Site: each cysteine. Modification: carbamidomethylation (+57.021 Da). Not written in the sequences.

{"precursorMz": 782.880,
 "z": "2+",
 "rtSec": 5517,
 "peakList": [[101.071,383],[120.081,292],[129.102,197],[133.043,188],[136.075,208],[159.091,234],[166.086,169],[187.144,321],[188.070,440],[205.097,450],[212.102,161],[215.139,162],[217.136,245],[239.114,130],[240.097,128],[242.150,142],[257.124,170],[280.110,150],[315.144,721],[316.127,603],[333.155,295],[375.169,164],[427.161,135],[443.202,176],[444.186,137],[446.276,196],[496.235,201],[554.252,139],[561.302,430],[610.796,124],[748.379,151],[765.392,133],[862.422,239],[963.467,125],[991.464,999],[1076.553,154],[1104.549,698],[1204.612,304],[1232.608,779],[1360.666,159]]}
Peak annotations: 991.464 is b8; 1232.608 is b10; 315.144 is y2-18; 1104.549 is b9; 316.127 is y2-17; 205.097 is y1; 101.071 is imm(Q); 1204.612 is a10; 333.155 is y2; 120.081 is imm(F); 217.136 is a2; 862.422 is b7; 159.091 is imm(W); 496.235 is b8^2; 443.202 is y3-18; 257.124 is internal QQ; 1360.666 is b11; 1076.553 is a9; 748.379 is b6; 242.150 is internal LQ; 444.186 is y3-17; 963.467 is a8
Hits: {"MLFREANELQQW": 0.99}
Formula: C70H105N19O20S; Explained intensity: 68%; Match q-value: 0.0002; Source protein: Spectrin alpha chain, non-erythrocytic 1 (SPTAN1, Q13813); Residues: 1095-1106; Species: Homo sapiens; Order not shown by the fragments: M1-A6

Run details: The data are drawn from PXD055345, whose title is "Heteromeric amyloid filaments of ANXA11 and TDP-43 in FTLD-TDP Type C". The biological source of the sample is Homo sapiens. Experimental condition: material: prefrontal cortex, sarkosyl-insoluble filament extract; clinical group: FTLD-TDP type C; extract: sarkosyl-insoluble, chymotrypsin digest; fraction: 4. Digest: chymotrypsin. Instrument: Q Exactive Plus, HCD.